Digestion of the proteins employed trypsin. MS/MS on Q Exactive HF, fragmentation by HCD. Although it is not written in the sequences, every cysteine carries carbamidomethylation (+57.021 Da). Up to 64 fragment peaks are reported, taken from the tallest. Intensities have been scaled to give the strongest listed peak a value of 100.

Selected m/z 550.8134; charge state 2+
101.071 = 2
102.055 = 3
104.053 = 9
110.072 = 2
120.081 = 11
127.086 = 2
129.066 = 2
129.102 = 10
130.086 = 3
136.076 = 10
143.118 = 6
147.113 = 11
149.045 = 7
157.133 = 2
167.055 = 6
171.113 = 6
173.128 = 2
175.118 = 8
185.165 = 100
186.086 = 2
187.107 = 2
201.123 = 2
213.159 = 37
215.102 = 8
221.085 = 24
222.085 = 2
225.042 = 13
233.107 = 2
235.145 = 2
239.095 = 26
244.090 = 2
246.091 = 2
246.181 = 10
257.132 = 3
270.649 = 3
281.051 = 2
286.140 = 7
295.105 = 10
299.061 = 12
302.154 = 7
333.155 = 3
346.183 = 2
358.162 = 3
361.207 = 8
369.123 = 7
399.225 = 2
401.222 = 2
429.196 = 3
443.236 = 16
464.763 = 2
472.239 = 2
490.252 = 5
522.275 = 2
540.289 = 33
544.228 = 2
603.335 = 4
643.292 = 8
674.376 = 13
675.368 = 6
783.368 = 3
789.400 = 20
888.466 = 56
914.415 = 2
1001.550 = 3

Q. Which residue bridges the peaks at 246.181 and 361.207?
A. The spacing of 115.026 matches aspartate (D), whose residue mass is 115.027.

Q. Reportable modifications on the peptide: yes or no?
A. No modification to report.

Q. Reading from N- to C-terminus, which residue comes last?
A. K, lysine.

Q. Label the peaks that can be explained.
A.
- 147.113: y1
- 246.181: y2
- 361.207: y3
- 490.252: y4
- 603.335: y5
- 674.376: y6
- 789.400: y7
- 888.466: y8
- 1001.550: y9
- 213.159: b2
- 129.102: y1-H2O
- 130.086: y1-NH3
- 472.239: y4-H2O
- 185.165: a2
- 187.107: internal VD-CO
- 215.102: internal VD
- 286.140: internal VDA
- 358.162: internal LED
- 399.225: internal IVDA
- 429.196: internal DALE
- 102.055: immonium E

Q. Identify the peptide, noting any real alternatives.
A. {"VIVDALEDVK": "99%"}

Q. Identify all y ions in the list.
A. y1, y2, y3, y4, y5, y6, y7, y8 and y9.

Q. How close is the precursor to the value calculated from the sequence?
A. A theoretical m/z of 550.8135 puts the error at -0.2 ppm.

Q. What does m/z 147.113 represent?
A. m/z 147.113 is assigned as y1, that is, the last residue (K), charge 1+.